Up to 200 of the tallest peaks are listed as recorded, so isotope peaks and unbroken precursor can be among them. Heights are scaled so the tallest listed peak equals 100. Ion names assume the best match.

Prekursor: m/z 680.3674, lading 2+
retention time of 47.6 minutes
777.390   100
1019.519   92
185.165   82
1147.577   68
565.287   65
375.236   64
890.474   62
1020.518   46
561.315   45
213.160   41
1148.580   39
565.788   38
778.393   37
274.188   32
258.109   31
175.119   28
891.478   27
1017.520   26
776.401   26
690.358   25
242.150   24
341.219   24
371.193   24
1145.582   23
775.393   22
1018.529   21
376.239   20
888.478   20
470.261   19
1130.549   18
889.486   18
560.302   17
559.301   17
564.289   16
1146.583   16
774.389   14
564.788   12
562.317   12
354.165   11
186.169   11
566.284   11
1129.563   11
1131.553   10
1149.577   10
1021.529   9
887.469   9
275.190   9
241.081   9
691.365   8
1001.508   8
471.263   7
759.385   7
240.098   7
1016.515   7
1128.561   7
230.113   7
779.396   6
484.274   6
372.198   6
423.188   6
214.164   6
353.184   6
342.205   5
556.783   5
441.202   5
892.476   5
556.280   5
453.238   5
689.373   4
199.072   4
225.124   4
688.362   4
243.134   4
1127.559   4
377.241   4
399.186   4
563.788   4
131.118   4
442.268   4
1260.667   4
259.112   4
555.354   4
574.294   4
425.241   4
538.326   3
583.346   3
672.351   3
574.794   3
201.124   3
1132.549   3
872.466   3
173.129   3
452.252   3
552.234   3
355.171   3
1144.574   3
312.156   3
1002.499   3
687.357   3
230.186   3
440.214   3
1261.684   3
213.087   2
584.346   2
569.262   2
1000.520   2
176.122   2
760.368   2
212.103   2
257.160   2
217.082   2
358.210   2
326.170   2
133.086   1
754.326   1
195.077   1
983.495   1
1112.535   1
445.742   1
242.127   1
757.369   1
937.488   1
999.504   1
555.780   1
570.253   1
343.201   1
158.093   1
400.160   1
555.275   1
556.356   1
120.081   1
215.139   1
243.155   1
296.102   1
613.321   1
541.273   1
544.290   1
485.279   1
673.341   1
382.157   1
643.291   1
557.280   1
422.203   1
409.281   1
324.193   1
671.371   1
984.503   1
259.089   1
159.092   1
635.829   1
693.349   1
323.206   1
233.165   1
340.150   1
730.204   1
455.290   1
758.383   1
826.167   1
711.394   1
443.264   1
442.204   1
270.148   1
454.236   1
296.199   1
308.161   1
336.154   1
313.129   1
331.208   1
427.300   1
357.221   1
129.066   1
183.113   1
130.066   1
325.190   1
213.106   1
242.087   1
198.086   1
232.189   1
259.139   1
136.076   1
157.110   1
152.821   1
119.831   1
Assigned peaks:
y1: 175.119
y2: 274.188
y3: 375.236
y4: 561.315
y5: 690.358
y6: 777.390
y7: 890.474
y7²⁺: 445.742
y8: 1019.519
y9: 1147.577
y9²⁺: 574.294
y10: 1260.667
b2: 213.160
b3: 341.219
b4: 470.261
b5: 583.346
y1-H2O: 157.110
y1-NH3: 158.093
y2-NH3: 257.160
y3-NH3: 358.210
y4-NH3: 544.290
y5-H2O: 672.351
y6-H2O: 759.385
y6-NH3: 760.368
y7-H2O: 872.466
y8-H2O: 1001.508
y8-NH3: 1002.499
y9-H2O: 1129.563
y9-NH3: 1130.549
y9-H2O²⁺: 565.287
b3-H2O: 323.206
b3-NH3: 324.193
b4-H2O: 452.252
b4-NH3: 453.238
a2: 185.165
a4: 442.268
a5: 555.354
internal LS-CO: 173.129
internal LS-H2O: 183.113
internal SQ[+0.9840]-H2O: 199.072
internal LS: 201.124
internal EL-CO: 215.139
internal SQ[+0.9840]: 217.082
internal EL-H2O: 225.124
internal QE-CO: 230.113
internal QE-H2O: 240.098
internal LQ: 242.150
internal EL: 243.134
internal QE: 258.109
internal LQE-H2O: 353.184
internal LQE: 371.193
internal LQEL: 484.274
Imm-W: 159.092
y1+i: 176.122
a2+i: 186.169
b2+i: 214.164
internal LQ+i: 243.155
internal QE+i: 259.112
y2+i: 275.190
internal LQE+i: 372.198
y3+i: 376.239
y3+2i: 377.241
b4+i: 471.263
internal LQEL+i: 485.279
a5+i: 556.356
y4+i: 562.317
y9-H2O²⁺+i: 565.788
y9²⁺+i: 574.794
b5+i: 584.346
y5+i: 691.365
y6+i: 778.393
y6+2i: 779.396
y7+i: 891.478
y7+2i: 892.476
y8+i: 1020.518
y8+2i: 1021.529
y9-NH3+i: 1131.553
y9-NH3+2i: 1132.549
y9+i: 1148.580
y9+2i: 1149.577
Assignment: VLQELSQ[+0.9840]WTVR (99%)
Intensity explained: 74%
Protein match: Ciliary neurotrophic factor (CNTF, P26441)
Taxon: Homo sapiens
Order not shown by the fragments: none

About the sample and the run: Sample species: Homo sapiens. The proteins underwent trypsin digestion. Fragmentation = HCD.